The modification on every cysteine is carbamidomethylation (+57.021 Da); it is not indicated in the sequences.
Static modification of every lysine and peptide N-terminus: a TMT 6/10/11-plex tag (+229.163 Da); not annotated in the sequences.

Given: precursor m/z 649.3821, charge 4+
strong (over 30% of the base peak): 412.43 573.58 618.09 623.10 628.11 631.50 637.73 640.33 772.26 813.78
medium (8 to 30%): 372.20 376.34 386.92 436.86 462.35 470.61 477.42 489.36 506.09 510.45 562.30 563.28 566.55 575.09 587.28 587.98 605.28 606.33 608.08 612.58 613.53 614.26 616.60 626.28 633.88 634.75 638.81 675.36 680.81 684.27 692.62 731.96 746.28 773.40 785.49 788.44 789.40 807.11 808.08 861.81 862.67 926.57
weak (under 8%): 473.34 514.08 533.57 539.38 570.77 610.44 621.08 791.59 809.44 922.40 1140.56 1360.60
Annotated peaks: 376.34 y1+ +K, 489.36 y4++ +PFK, 788.44 y9++, 926.57 y11++ +EF, 606.33 b4+, 372.20 b5++ +H, 436.86 b6++ +E, 510.45 b7++ +F, 623.10 b9++ +IL, 1360.60 b10+ +D, 680.81 b10++, 809.44 b12++ +TR, 922.40 b14-H2O++, 618.09 y6++ or y11+++
Putative peptide: GYVGHEFILDTRPFKK
Assignment confidence: 99%
Modifications: only the fixed ones; Molecular formula: C114[13C]12H195N26[15N]3O29; Matched intensity: 30%; Backbone bonds with an ion: 8 of 15; Observed mass: 2593.499 Da

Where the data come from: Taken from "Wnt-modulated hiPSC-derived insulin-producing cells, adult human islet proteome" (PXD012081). Sample from Homo sapiens. Sample details: run type: fraction series; material: hiPSC-derived pancreatic endocrine cells and adult pancreatic islets (mixed in TMT pool); extract: basic pH reversed-phase peptide fraction. Digestion of the proteins employed trypsin. Instrument: Orbitrap Fusion (fragmentation by CID). Fragments were measured at unit resolution, so match them within 0.5 m/z.